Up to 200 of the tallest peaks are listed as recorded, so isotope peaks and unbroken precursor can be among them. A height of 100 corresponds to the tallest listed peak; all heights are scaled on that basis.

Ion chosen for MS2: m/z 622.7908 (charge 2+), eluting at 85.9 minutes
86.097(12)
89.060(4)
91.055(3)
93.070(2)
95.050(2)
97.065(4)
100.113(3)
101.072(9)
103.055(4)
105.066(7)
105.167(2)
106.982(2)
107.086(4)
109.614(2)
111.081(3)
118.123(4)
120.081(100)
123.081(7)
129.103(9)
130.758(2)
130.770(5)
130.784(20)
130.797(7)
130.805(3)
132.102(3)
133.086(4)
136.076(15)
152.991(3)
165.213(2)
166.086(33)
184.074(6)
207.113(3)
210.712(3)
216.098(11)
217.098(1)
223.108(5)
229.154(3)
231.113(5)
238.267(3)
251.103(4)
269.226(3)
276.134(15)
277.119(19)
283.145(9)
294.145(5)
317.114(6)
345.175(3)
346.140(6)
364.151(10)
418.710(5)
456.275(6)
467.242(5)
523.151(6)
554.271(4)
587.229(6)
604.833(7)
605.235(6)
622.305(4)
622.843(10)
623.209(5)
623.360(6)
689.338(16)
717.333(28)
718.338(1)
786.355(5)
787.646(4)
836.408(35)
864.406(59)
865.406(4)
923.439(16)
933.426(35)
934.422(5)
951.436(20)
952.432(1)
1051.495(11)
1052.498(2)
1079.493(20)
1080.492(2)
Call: FYRSYFSQF [0.99]
Theoretical neutral mass: 1243.5662 Da
Mass error: +0.7 ppm
Share of listed intensity explained: 68%
Backbone bonds with an ion: 6 of 8
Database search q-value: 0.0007
Protein's organism: Homo sapiens
Interpreted peaks: {"166.09": "y1+", "294.15": "y2+", "467.24": "b3+", "554.27": "b4+", "717.33": "b5+", "864.41": "b6+", "951.44": "b7+", "1079.49": "b8+", "276.13": "y2-H2O+", "277.12": "y2-NH3+", "364.15": "y3-NH3+", "933.43": "b7-H2O+", "283.15": "a2+", "689.34": "a5+", "836.41": "a6+", "923.44": "a7+", "1051.50": "a8+", "216.10": "internal-SQ", "223.11": "internal-SY-CO", "251.10": "internal-SY", "101.07": "imm(Q)", "120.08": "imm(F)", "136.08": "imm(Y)", "718.34": "b5+ isotope", "865.41": "b6+ isotope", "934.42": "b7-H2O+ isotope", "952.43": "b7+ isotope", "1052.50": "a8+ isotope", "1080.49": "b8+ isotope"}

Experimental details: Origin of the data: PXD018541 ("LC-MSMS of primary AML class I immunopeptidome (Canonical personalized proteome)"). The sample material stems from Homo sapiens. Sample details: material: leukemic blasts; clinical group: acute myeloid leukemia; extract: MHC class I peptides. Digestion protocol: none (no protease). Spectra from Q Exactive HF.